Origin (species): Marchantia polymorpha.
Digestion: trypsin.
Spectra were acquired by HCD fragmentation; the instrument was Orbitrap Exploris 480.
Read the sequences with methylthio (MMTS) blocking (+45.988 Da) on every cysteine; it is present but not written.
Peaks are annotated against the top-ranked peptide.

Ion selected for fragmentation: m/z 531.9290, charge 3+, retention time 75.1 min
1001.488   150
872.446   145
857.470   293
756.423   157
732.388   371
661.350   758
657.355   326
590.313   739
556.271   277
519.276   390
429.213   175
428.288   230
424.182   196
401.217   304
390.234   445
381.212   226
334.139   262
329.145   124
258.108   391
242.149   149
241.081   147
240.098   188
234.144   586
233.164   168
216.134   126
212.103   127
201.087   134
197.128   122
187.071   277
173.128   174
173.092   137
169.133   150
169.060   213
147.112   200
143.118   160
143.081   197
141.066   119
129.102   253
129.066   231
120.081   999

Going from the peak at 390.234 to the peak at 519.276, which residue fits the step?
The distance between the peaks is 129.042, which fits the residue mass of glutamate (E), 129.043.

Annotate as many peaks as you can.
147.112  y1+ +K
234.144  y2+ +S
390.234  y4+ +GV
519.276  y5+ +E
590.313  y6+ +A
661.350  y7+ +A
732.388  y8+ +A
187.071  b2+ +EG
334.139  b3+ +F
129.102  y1-H2O+
216.134  y2-H2O+
872.446  y10-H2O+
1001.488  y11-H2O+
169.060  b2-H2O+
429.213  b4-H2O+
143.081  internal AA
173.092  internal TA
201.087  internal AE
240.098  internal QE-H2O
242.149  internal IQ
258.108  internal QE
329.145  internal AAEG
120.081  F immonium

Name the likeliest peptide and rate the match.
EGFIQEGTAAAEGVSK 99%

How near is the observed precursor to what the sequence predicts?
We calculate m/z 531.9300, so the error is -1.9 ppm.